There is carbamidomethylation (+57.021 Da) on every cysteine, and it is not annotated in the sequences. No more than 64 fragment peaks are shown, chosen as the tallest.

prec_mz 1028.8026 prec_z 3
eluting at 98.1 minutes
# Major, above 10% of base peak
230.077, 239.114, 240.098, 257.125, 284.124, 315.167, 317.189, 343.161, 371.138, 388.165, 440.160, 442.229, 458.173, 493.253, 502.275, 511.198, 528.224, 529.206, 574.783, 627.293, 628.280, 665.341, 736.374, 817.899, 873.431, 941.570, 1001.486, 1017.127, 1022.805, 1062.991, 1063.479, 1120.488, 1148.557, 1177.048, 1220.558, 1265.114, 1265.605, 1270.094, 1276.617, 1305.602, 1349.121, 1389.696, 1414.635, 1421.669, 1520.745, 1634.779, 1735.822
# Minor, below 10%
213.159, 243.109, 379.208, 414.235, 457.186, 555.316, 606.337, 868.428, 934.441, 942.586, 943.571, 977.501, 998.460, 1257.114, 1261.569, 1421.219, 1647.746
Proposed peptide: QQMSAVSLDEEMTNMIQFQHAYNAAAR
Estimated confidence: almost certain, 99%
Other candidates: none close
PTMs: none | Molecular formula: C129H202N38O44S3 | Calculated monoisotopic mass: 3083.3899 Da | Mass error: -1.3 ppm | Matched intensity: 69% | Cleavages seen: 21 of 26 | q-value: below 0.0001 | Source protein: Flagellar hook-associated protein 1 (flgK, P39810) | Organism: Bacillus subtilis | Measured neutral mass: 3083.386 Da
Ions assigned: [(317.189, "y3 +AAR"), (502.275, "y5 +NA"), (665.341, "y6 +Y"), (736.374, "y7 +A"), (873.431, "y8 +H"), (1001.486, "y9 +Q"), (1148.557, "y10 +F"), (574.783, "y10++"), (1276.617, "y11 +Q"), (1389.696, "y12 +I"), (1520.745, "y13 +M"), (1634.779, "y14 +N"), (817.899, "y14++"), (1735.822, "y15 +T"), (868.428, "y15++"), (998.460, "y17++ +EM"), (1062.991, "y18++ +E"), (1120.488, "y19++ +D"), (1177.048, "y20++ +L"), (1220.558, "y21++ +S"), (1270.094, "y22++ +V"), (1305.602, "y23++ +A"), (1349.121, "y24++ +S"), (1414.635, "y25++ +M"), (257.125, "b2 +QQ"), (388.165, "b3 +M"), (1261.569, "y22-NH3++"), (239.114, "b2-H2O"), (240.098, "b2-NH3"), (371.138, "b3-NH3"), (457.186, "b4-H2O"), (458.173, "b4-NH3"), (528.224, "b5-H2O"), (529.206, "b5-NH3"), (627.293, "b6-H2O"), (628.280, "b6-NH3"), (1022.805, "precursor-H2O+++")]

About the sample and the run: Species in the dataset: Escherichia coli and Bacillus subtilis subsp. subtilis 6051-HGW. Benchmark for protein-based stable isotope probing: Escherichia coli and Bacillus subtilis pure cultures were grown to saturation labeling with glucose in which 0 to 10% was replaced by single-carbon labeled 13C2 glucose (eight levels, triplicate cultures). Proteomes were measured to test algorithms estimating 13C content of peptides. Peptides were generated by digestion with trypsin. The measurements used Q Exactive Plus as the mass spectrometer and HCD for fragmentation.